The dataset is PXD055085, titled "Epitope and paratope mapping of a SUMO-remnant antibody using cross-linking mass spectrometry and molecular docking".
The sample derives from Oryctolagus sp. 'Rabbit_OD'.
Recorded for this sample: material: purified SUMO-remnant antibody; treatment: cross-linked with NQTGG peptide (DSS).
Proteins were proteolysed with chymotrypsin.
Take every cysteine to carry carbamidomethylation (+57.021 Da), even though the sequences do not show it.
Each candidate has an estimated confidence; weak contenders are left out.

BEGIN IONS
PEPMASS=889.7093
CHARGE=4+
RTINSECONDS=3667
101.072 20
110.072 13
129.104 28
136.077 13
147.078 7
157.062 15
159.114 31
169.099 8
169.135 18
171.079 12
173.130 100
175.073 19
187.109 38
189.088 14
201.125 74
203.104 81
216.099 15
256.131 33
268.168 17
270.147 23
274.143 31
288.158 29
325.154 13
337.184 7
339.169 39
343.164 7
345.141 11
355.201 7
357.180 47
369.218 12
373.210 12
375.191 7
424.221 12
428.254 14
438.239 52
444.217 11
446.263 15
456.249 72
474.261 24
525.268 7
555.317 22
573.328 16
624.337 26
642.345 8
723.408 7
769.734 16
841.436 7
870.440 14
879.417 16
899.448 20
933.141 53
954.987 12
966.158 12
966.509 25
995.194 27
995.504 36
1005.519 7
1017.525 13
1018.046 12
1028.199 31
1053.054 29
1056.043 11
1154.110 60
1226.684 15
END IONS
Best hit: SLSSVVSVTSSSQPVTCNVAHPATNTKVDKTVAPS (confidence 0.99)
Elemental formula: C149H251N43O55S | Matched intensity: 70% | Backbone bonds with an ion: 17 of 34 | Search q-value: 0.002 | Cleavage: one end was not made by the enzyme
Matched peaks: 203.104: y2, 274.143: y3, 373.210: y4, 1005.519: y19(2+), 1056.043: y20(2+), 1154.110: y22(2+), 769.734: y22(3+), 841.436: y24(3+), 870.440: y25(3+), 899.448: y26(3+), 933.141: y27(3+), 966.158: y28(3+), 201.125: b2, 288.158: b3, 375.191: b4, 474.261: b5, 573.328: b6, 1028.199: b30(3+), 256.131: y3-H2O, 355.201: y4-H2O, 270.147: b3-H2O, 357.180: b4-H2O, 456.249: b5-H2O, 555.317: b6-H2O, 642.345: b7-H2O, 173.130: a2, 446.263: a5, 147.078: SS-CO internal, 157.062: SS-H2O internal, 159.114: SV-CO internal, 169.099: PA internal, 171.079: TS-H2O internal, 175.073: SS internal, 187.109: SV internal, 189.088: TS internal, 216.099: SQ internal, 268.168: VAP internal, 369.218: TVAP internal, 101.072: Q immonium, 110.072: H immonium